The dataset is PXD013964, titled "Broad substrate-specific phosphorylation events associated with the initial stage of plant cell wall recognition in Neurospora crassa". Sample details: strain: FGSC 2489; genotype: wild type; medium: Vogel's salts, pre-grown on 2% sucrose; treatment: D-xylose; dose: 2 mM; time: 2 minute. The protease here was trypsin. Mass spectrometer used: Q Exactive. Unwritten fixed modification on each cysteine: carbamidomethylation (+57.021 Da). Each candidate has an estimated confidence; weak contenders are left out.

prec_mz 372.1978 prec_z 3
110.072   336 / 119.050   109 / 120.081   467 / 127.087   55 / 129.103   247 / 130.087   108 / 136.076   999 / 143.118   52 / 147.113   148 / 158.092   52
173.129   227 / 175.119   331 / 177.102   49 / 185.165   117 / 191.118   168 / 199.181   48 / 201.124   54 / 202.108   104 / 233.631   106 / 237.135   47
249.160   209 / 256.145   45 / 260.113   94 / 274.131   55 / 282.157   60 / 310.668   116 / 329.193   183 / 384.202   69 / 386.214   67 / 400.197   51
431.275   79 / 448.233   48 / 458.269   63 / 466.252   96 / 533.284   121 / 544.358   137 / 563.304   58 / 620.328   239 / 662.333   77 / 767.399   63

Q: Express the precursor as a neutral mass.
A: The expression (m/z − 1.00728) × 3 evaluates to 1113.572 Da.

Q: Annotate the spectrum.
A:
  136.076 Y immonium
  120.081 F immonium
  110.072 H immonium
  175.119 y1
  620.328 y6
  249.160 a2
  329.193 y3
  310.668 y6^2
  233.631 y4^2
  466.252 y4
  384.202 y7^2
  767.399 y7
  282.157 y5^2
  563.304 y5
  158.092 y1-NH3

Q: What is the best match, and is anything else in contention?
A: YIAFGPHGPR
Probability correct: 99%

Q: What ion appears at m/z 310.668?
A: For m/z 310.668, the assignment is y6^2: the last 6 residues (GPHGPR), charge 2+.

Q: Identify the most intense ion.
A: You are looking at Y immonium at m/z 136.076, which corresponds to the immonium ion of tyrosine.

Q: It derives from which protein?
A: Cytochrome c oxidase subunit 5, mitochondrial (cya-4, P06810), residues 81 to 90.

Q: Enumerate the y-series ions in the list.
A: y1, y3, y4, y5, y6 and y7.